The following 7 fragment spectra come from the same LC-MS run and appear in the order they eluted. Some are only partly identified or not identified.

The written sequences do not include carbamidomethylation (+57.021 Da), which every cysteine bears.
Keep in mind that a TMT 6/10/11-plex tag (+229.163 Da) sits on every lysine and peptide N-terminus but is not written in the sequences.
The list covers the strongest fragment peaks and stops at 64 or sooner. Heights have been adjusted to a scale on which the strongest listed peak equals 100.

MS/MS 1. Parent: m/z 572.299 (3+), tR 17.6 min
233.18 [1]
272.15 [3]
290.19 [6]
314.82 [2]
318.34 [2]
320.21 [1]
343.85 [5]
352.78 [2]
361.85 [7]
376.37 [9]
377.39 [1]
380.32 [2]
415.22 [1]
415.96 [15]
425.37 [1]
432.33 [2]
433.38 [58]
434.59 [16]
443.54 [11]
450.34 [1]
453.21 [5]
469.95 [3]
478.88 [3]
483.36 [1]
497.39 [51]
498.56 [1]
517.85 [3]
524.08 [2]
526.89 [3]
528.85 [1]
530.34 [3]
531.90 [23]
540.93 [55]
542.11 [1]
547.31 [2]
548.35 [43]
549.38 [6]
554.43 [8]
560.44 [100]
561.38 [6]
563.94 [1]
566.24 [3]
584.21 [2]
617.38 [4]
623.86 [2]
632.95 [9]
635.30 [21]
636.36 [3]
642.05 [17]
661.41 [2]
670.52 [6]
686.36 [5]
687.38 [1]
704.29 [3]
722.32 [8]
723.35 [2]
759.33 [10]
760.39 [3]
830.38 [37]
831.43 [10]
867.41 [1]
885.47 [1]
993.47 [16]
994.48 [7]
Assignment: VDSPMAYSSN[Deamidated]GK (prob. 90%)
Share of listed intensity explained: 68%
Protein match: Occludin (OCLN, Q16625)
Peak labels: 318.34 = y4(2+) | 361.85 = y5(2+) | 376.37 = y1 | 377.39 = y1 iso1 | 415.96 = b6(2+) | 433.38 = y2 | 443.54 = y6(2+) | 478.88 = y7(2+) | 497.39 = b7(2+) | 530.34 = y3-H2O | 531.90 = b8-H2O(2+) | 540.93 = b8(2+) | 548.35 = y3 | 549.38 = y3 iso1 | 617.38 = y4-H2O | 632.95 = b10-H2O(2+) | 635.30 = y4 | 642.05 = b10(2+) | 670.52 = b11(2+) | 704.29 = y5-H2O | 722.32 = y5 | 723.35 = y5 iso1 | 759.33 = b5 | 760.39 = b5 iso1 | 830.38 = b6 | 831.43 = b6 iso1 | 993.47 = b7 | 994.48 = b7 iso1

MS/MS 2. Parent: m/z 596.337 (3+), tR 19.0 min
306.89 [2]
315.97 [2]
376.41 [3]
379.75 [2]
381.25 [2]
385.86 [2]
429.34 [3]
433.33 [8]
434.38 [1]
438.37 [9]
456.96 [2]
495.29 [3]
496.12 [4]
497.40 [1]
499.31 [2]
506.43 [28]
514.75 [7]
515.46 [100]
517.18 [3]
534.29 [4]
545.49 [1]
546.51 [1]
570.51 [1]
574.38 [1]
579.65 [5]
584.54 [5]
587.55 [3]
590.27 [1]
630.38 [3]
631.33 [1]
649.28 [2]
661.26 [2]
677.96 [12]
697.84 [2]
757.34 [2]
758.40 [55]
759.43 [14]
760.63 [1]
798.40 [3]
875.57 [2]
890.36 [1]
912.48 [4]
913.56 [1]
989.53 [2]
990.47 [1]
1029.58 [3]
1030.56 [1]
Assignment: SVTLQPGPEDTGK (prob. 99%)
Share of listed intensity explained: 80%
Peak labels: 376.41 = y1 | 429.34 = y6-H2O(2+) | 433.33 = y2 | 434.38 = y2 iso1 | 438.37 = y6(2+) | 506.43 = y8-H2O(2+) | 515.46 = y8(2+) | 534.29 = y3 | 630.38 = b4 | 631.33 = b4 iso1 | 649.28 = y4 | 677.96 = b11(2+) | 758.40 = b5 | 759.43 = b5 iso1 | 875.57 = y6 | 912.48 = b7 | 913.56 = b7 iso1 | 1029.58 = y8 | 1030.56 = y8 iso1

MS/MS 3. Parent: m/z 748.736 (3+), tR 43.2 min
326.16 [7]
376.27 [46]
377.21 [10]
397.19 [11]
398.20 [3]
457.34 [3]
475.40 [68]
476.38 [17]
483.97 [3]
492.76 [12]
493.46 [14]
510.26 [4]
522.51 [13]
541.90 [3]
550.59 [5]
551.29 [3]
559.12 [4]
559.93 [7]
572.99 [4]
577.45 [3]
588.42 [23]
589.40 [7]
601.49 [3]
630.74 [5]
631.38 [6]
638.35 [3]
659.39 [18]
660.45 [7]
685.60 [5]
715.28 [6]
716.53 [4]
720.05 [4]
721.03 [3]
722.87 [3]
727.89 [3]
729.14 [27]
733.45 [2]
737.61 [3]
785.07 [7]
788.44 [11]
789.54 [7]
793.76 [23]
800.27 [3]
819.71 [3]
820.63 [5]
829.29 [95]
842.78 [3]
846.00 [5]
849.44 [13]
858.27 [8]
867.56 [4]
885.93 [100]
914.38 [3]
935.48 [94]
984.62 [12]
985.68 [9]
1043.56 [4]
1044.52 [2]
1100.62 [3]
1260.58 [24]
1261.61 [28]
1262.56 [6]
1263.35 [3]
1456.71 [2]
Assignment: VQVQ[Deamidated]DNEGCPVEALVK (prob. 75%) / VQ[Deamidated]VQDNEGCPVEALVK (prob. 15%)
Protein match: Filamin-A (FLNA, P21333)
Peak labels under the best match: 376.27 = y1 | 377.21 = y1 iso1 | 475.40 = y2 | 476.38 = y2 iso1 | 492.76 = y7(2+) | 522.51 = b7(2+) | 541.90 = b8-H2O(2+) | 572.99 = y8(2+) | 588.42 = y3 | 589.40 = y3 iso1 | 601.49 = y9(2+) | 630.74 = b9(2+) | 659.39 = y4 | 660.45 = y4 iso1 | 722.87 = y11(2+) | 729.14 = b11(2+) | 788.44 = y5 | 789.54 = y5 iso1 | 793.76 = b12(2+) | 829.29 = b13(2+) | 885.93 = b14(2+) | 914.38 = b6 | 984.62 = y7 | 985.68 = y7 iso1 | 1043.56 = b7 | 1044.52 = b7 iso1 | 1100.62 = b8 | 1260.58 = b9 | 1456.71 = b11

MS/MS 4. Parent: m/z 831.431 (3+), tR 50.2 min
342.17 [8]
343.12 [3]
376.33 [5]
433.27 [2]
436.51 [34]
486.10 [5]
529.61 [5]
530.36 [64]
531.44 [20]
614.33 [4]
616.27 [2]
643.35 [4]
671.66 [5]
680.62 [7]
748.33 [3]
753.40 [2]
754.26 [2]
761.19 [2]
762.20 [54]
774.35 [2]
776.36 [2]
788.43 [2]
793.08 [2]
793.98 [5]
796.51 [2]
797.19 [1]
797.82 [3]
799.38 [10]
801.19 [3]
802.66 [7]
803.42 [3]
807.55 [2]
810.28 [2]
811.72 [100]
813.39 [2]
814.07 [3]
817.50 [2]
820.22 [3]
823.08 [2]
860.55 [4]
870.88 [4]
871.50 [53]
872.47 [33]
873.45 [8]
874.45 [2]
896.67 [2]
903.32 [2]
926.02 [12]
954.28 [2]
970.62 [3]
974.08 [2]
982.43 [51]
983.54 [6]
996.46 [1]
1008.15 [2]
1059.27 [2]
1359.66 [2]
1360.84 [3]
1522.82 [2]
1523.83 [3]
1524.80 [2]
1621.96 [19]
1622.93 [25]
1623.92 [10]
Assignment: SSPLGQNDN[Deamidated]SEYVPMLPGK (prob. 55%) / SSPLGQN[Deamidated]DNSEYVPMLPGK (prob. 40%)
Protein match: Insulin receptor substrate 4 (IRS4, O14654)
Peak labels under the best match: 433.27 = y2 | 436.51 = y6(2+) | 486.10 = y7(2+) | 530.36 = y3 | 531.44 = y3 iso1 | 614.33 = b4 | 643.35 = y4 | 680.62 = b11(2+) | 762.20 = b12(2+) | 799.38 = b6 | 811.72 = b13(2+) | 871.50 = y6 | 872.47 = y6 iso1 | 970.62 = y7 | 982.43 = b16(2+) | 1359.66 = b11 | 1621.96 = b13

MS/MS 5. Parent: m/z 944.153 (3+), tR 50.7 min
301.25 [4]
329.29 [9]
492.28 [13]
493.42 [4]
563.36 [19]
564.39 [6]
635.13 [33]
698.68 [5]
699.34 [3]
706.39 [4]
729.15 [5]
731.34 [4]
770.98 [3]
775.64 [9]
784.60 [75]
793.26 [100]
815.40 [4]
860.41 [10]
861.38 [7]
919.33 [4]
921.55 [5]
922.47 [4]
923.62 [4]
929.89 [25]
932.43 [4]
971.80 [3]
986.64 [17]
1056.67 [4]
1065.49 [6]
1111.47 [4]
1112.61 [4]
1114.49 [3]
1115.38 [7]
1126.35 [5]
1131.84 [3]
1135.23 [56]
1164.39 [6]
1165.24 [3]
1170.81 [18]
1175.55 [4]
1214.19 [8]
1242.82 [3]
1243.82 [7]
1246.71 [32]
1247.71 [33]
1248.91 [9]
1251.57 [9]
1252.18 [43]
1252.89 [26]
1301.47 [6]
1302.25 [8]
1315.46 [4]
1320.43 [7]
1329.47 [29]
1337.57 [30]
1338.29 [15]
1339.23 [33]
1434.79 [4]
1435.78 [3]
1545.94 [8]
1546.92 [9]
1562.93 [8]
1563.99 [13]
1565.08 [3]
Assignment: VYAPASTLVDQPYANEGTVVVTER, carrying a sodium ion in place of a proton (+21.982 Da) at an undetermined site (prob. 40%)
Peak labels: 301.25 = a1 | 329.29 = b1 | 492.28 = b2 | 493.42 = b2 iso1 | 563.36 = b3 | 564.39 = b3 iso1 | 729.15 = y13(2+) | 731.34 = b5 | 793.26 = y14(2+) | 860.41 = y8 | 861.38 = y8 iso1 | 1114.49 = b19(2+) | 1246.71 = b10 | 1251.57 = y23(2+)

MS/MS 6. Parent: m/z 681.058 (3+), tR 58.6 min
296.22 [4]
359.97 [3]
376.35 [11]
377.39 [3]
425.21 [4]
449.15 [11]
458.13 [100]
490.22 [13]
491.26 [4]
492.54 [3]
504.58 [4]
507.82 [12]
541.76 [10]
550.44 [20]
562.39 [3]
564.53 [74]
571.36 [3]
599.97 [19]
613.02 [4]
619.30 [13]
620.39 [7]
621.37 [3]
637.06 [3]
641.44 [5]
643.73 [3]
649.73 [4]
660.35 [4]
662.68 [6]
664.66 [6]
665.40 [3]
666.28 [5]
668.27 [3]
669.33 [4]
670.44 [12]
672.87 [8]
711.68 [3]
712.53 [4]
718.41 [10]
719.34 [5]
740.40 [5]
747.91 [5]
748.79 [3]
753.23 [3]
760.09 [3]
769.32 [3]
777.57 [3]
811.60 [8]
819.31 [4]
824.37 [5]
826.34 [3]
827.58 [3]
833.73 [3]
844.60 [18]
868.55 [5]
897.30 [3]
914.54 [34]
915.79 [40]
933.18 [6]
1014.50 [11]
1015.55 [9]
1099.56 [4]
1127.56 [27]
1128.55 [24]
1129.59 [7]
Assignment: ILDVNDN[Deamidated]IPVVENK (prob. 50%) / ILDVN[Deamidated]DNIPVVENK (prob. 45%)
Protein match: Desmoglein-2 (DSG2, Q14126)
Peak labels under the best match: 376.35 = y1 | 377.39 = y1 iso1 | 458.13 = y6(2+) | 490.22 = y2 | 491.26 = y2 iso1 | 507.82 = b7(2+) | 564.53 = b8(2+) | 571.36 = b3 | 619.30 = y3 | 670.44 = b4 | 718.41 = y4 | 719.34 = y4 iso1 | 914.54 = y6 | 1014.50 = b7 | 1015.55 = b7 iso1 | 1127.56 = b8 | 1128.55 = b8 iso1

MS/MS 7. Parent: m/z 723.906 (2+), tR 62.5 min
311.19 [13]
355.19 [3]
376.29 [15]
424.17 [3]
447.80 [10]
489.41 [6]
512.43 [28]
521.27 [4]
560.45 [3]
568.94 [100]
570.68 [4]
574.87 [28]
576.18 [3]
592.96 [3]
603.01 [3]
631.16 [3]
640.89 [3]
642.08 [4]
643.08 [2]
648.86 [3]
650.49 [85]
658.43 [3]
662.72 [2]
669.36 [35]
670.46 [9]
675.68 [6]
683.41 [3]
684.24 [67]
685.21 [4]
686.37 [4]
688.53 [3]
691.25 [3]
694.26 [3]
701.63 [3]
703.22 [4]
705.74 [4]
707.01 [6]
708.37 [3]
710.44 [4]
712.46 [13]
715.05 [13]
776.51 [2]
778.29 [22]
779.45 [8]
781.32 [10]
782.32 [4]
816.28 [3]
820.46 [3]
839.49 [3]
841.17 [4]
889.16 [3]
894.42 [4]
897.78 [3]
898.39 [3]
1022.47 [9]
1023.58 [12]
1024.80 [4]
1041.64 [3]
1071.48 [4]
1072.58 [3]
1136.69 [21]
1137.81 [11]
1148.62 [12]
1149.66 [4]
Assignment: ILNVPQELYE (prob. 75%)
Peak labels: 311.19 = y2 | 424.17 = y3 | 669.36 = b4 | 670.46 = b4 iso1 | 715.05 = parent-H2O(2+) | 778.29 = y6 | 779.45 = y6 iso1 | 894.42 = b6 | 1023.58 = b7 | 1136.69 = b8 | 1137.81 = b8 iso1

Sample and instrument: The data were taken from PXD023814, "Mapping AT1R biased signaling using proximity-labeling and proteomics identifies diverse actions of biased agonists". This sample is of Homo sapiens origin. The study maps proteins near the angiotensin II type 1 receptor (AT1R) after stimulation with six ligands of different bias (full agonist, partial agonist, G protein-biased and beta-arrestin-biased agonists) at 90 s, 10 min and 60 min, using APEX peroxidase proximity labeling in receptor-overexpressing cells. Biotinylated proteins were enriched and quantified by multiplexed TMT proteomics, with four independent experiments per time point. Proteins were cut into peptides with trypsin. Dissociation method: CID. Fragment tolerance: 0.5 m/z.